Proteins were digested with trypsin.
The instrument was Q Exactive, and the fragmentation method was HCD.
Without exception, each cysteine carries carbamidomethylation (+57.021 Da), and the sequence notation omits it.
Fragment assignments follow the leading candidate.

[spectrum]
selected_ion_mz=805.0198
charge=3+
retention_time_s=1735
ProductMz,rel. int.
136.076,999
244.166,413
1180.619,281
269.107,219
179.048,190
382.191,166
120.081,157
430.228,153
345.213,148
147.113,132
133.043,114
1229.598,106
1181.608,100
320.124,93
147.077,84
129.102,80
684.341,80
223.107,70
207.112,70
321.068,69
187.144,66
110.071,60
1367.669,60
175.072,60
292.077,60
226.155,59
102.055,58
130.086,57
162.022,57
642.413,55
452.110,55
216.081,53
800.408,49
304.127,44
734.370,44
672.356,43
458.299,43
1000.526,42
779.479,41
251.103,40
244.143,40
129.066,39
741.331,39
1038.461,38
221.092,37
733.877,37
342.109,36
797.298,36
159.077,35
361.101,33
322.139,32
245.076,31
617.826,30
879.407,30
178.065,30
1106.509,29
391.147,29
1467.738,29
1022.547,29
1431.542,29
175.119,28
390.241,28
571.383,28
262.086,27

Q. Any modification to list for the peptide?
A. None to report.

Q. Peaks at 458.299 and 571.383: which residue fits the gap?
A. Observed 113.084, residue mass 113.084, matched to leucine or isoleucine (L/I).

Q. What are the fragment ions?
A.
147.11 y1
244.17 y2
345.21 y3
458.30 y4
571.38 y5
642.41 y6
779.48 y7
390.24 y7^2+
1022.55 y9
1367.67 y12
684.34 y12^2+
733.88 y13^2+
879.41 y15^2+
1038.46 y18^2+
175.07 b2
129.10 y1-18
130.09 y1-17
226.16 y2-18
320.12 b3-18
147.08 a2
159.08 int. GT
221.09 int. YG
223.11 int. SY-28
251.10 int. SY
262.09 int. TC
292.08 int. CM
304.13 int. YGT-18
321.07 int. CC
322.14 int. YGT
391.15 int. CMV
452.11 int. CCM
102.06 imm. E
110.07 imm. H
133.04 imm. C(cam)
136.08 imm. Y

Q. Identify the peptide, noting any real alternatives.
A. SSYGTCCMVSEENEHAIITPK
Certainty: high
Could also be: none found

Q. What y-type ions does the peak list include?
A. y1, y2, y3, y4, y5, y6, y7, y9, y12, y13, y15 and y18.

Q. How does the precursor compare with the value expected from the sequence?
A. Expected m/z 805.0205; deviation -0.8 ppm.